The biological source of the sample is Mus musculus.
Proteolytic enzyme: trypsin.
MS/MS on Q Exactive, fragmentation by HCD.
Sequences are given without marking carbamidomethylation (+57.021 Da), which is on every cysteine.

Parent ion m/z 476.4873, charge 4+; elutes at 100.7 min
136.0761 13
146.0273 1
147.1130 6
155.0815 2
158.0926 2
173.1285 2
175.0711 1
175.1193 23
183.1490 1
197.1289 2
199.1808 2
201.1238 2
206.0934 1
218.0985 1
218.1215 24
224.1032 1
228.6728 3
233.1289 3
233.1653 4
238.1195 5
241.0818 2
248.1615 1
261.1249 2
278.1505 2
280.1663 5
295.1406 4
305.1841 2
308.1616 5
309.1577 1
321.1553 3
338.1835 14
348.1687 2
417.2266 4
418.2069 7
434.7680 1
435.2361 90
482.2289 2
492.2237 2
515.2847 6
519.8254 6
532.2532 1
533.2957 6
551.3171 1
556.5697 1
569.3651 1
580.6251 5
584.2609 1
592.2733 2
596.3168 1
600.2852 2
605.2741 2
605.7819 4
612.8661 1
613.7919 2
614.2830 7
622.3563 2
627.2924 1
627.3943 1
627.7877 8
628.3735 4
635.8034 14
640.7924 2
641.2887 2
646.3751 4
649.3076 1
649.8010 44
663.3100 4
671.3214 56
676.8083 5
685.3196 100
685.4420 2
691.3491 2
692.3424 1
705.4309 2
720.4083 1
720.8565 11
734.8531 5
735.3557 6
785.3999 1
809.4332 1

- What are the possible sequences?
    YGRDWERYTAAVPYR: firm

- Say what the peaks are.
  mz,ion
175.1193,y1
338.1835,y2
435.2361,y3
218.1215,y3 2+
580.6251,y14 3+
492.2237,b4
482.2289,b7 2+
614.2830,b9 2+
649.8010,b10 2+
685.3196,b11 2+
734.8531,b12 2+
158.0926,y1-NH3
321.1553,y2-NH3
417.2266,y3-H2O
418.2069,y3-NH3
605.2741,b9-H2O 2+
640.7924,b10-H2O 2+
641.2887,b10-NH3 2+
676.8083,b11-NH3 2+
197.1289,internal VP
233.1289,internal PY-CO
261.1249,internal PY
136.0761,immonium Y
735.3557,b12 2+ isotope

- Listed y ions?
  y1, y2, y3 and y14.

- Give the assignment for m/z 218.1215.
  Peak at m/z 218.1215, assigned y3 2+: the last 3 residues (PYR), charge 2+.

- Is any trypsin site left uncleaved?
  The chain stayed uncut after R3 and R7, which makes 2.

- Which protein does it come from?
  7-dehydrocholesterol reductase (Dhcr7, O88455), residues 451 to 465.